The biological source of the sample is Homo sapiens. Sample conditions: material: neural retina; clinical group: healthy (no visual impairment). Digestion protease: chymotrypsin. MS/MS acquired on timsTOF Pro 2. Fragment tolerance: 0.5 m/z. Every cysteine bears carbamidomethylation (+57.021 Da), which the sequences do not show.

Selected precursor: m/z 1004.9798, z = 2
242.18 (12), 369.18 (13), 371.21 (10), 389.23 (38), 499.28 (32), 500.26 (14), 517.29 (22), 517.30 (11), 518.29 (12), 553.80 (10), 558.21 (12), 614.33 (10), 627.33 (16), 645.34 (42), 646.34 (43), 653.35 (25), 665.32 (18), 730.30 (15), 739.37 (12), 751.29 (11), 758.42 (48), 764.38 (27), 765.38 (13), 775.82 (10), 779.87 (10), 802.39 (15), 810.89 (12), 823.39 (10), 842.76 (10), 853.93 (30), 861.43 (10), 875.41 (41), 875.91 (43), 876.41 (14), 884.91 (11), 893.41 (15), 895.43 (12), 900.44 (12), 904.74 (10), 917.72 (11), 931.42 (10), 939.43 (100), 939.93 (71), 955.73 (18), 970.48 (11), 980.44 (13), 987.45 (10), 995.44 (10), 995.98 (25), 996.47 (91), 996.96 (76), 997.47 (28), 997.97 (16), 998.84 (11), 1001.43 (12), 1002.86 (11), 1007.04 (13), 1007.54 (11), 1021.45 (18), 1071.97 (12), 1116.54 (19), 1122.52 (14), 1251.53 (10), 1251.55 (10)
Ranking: {"SSQPHQVEQTELQQEQL": "99%"}
Precursor error: -2.3 ppm
Intensity explained: 51%
Bonds covered: 11 of 16
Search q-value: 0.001
Order not fixed by the main ion series: S1-Q3, P4-Q6, E15-Q16
Fragment annotation: y2-H2O at 242.18; y3-H2O at 371.21; y3 at 389.23; y4-H2O at 499.28; y4 at 517.29; y5-H2O at 627.33; y5 at 645.34; b6 at 665.32; y6 at 758.42; b7 at 764.38; b7 13C at 765.38; y14²⁺ at 853.93; b8-H2O or b15²⁺ at 875.41; b8 at 893.41; b16²⁺ at 939.43; y8-H2O at 970.48; prec-H2O²⁺ at 996.47; prec-NH3²⁺ at 996.96; b9 at 1021.45; y9 at 1116.54; b10 at 1122.52; b11 at 1251.53